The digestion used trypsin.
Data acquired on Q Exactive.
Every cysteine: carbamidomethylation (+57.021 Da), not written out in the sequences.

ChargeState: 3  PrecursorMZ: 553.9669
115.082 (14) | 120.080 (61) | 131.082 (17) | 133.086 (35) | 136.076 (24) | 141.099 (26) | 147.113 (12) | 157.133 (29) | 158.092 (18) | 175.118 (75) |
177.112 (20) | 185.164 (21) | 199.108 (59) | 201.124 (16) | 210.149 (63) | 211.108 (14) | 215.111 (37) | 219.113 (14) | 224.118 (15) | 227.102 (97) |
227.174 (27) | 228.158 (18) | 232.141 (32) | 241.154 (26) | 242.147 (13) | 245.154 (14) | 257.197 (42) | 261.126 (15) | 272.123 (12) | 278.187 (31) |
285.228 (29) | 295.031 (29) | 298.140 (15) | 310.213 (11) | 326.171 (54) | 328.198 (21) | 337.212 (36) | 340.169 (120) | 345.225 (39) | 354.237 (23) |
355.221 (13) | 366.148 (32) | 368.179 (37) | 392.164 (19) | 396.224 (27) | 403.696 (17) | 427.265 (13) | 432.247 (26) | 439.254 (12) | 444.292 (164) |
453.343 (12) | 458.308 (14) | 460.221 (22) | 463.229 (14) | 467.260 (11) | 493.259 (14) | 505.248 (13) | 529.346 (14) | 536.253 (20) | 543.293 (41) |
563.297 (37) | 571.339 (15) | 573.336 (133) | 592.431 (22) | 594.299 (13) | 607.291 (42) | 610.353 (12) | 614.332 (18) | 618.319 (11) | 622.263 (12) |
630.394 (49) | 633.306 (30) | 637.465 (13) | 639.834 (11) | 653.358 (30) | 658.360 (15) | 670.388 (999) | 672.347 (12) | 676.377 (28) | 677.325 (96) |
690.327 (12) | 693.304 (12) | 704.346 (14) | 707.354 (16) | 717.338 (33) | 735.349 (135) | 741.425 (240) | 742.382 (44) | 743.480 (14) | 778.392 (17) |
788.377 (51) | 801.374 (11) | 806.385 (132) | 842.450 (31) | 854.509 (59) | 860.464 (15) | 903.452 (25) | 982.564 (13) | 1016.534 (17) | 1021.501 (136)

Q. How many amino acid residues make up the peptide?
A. 17 residues.

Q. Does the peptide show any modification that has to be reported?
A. Modified: yes (oxidation on M3).

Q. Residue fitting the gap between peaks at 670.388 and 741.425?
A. A residue mass of 71.037, that of alanine (A), matches the observed gap of 71.037.

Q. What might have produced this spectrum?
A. {"FAM(+15.99)LGAAGAIAPEVLGR": 0.99}

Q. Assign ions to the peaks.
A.
* 175.118 = y1 +R
* 232.141 = y2 +G
* 345.225 = y3 +L
* 444.292 = y4 +V
* 573.336 = y5 +E
* 670.388 = y6 +P
* 741.425 = y7 +A
* 854.509 = y8 +I
* 982.564 = y10 +GA
* 219.113 = b2 +FA
* 366.148 = b3 +M(+15.99)
* 536.253 = b5 +LG
* 607.291 = b6 +A
* 735.349 = b8 +AG
* 806.385 = b9 +A
* 158.092 = y1-NH3
* 215.111 = y2-NH3
* 328.198 = y3-NH3
* 427.265 = y4-NH3
* 653.358 = y6-NH3
* 543.293 = b6-CH4SO
* 614.332 = b7-CH4SO
* 717.338 = b8-H2O
* 788.377 = b9-H2O
* 707.354 = a8
* 778.392 = a9
* 199.108 = internal PE-CO
* 227.102 = internal PE
* 242.147 = internal LGA
* 261.126 = internal M(+15.99)L
* 298.140 = internal APE
* 326.171 = internal PEV
* 439.254 = internal PEVL
* 120.080 = F immonium

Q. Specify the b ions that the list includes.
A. b2, b3, b5, b6, b8 and b9.